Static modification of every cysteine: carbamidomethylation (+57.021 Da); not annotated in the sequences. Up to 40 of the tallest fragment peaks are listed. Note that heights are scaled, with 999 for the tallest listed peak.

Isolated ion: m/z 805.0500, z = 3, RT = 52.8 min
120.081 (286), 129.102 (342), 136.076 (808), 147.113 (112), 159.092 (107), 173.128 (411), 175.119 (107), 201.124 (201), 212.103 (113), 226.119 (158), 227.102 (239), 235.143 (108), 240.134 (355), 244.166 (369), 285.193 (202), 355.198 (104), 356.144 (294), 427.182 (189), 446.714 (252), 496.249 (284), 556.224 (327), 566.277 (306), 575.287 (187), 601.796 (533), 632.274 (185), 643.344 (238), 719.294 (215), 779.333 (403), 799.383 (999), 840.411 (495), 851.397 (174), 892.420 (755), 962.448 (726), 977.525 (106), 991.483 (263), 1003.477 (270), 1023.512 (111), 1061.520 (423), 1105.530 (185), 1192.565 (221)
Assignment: [+42.0106]-DPNTYFIVGTAMVYPEEAEPK
Confidence in the match: very likely
Formula: C110H161N23O36S | Theoretical neutral mass: 2412.1195 Da | Protein: DNA damage-binding protein 1 (DDB1, Q16531) | Measured neutral mass: 2412.128 Da | Order not fixed by the main ion series: D1-A11, P15-E19
Annotation:
ion	m/z
imm. F	120.08
y1-H2O	129.10
imm. Y	136.08
y1	147.11
a2	227.10
y2	244.17
y3-H2O	355.20
internal-PEE	356.14
internal-PEEA	427.18
internal-PEEAE	556.22
y7	799.38
y8	962.45
y9	1061.52
y10	1192.57

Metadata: The specimen is from Homo sapiens. Digestion: trypsin. Peptide fragmentation: HCD.